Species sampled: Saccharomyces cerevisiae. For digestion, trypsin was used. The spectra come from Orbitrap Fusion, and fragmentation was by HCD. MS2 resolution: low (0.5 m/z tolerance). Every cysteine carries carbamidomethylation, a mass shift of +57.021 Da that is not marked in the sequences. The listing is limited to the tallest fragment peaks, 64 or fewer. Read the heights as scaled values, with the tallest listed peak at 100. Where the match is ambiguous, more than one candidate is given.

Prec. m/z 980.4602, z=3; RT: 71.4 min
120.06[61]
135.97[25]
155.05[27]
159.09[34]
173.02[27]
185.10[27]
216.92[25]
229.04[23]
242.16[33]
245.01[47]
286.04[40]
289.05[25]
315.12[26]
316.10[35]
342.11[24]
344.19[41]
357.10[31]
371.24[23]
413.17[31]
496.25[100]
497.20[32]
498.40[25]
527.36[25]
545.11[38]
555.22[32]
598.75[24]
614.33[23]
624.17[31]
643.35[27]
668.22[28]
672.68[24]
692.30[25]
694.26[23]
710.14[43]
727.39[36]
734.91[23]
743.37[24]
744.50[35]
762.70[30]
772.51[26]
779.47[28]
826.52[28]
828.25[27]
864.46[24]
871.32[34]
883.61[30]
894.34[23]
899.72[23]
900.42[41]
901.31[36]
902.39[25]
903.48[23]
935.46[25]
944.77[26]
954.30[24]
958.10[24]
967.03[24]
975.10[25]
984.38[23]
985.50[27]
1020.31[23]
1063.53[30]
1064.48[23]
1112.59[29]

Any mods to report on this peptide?
Yes; a heavy SILAC label on K25.

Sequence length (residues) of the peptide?
Residues: 25.

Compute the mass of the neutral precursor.
Multiplying (m/z − 1.00728) by 3 gives a neutral mass of 2938.359 Da.

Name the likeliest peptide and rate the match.
1. QEPGSDEQITEFCQLNYGVTFPIMK[Label:13C(6)15N(2)] (confidence 0.99)

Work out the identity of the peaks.
F immonium 120.06
Y immonium 135.97
y1 155.05
y2 286.04
y4 496.25
y4 isotope 497.20
b6 614.33
y5 643.35
y12^2 710.14
y6-17 727.39
b7 743.37
y6 744.50
b8 871.32
y8 900.42
b9 984.38
b17^2 1020.31
y9 1063.53
y9 isotope 1064.48

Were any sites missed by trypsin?
Zero missed sites.